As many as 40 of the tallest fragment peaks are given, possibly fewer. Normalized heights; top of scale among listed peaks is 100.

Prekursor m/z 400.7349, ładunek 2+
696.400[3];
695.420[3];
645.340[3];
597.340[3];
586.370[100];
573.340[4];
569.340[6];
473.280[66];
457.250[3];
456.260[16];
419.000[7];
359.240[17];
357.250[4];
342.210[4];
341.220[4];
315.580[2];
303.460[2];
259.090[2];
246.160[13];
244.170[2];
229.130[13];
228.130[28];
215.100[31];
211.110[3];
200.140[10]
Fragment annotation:
246.16	y2 +AR
359.24	y3 +I
473.28	y4 +N
586.37	y5 +L
215.10	b2 +DV
229.13	y2-NH3
342.21	y3-NH3
456.26	y4-NH3
569.34	y5-NH3
341.22	internal LNI
Rank 1: DVLNIAR - high, 98%
Formula: C34H61N11O11
Monoisotopic mass: 799.4552 Da
Precursor error: +0.1 ppm
Share of listed intensity explained: 77%
Cleavages seen: 4 of 6
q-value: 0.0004
Protein match: NAD kinase 2, mitochondrial (Nadk2, Q1HCL7)
Taxon: Rattus norvegicus
Termini: one end was not made by the enzyme
Order taken from the database: D1-V2, A6-R7

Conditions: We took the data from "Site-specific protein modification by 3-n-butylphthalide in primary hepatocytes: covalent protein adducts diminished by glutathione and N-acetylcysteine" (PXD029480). Source species: Rattus norvegicus. Enzyme: trypsin. Instrument: Q Exactive HF-X.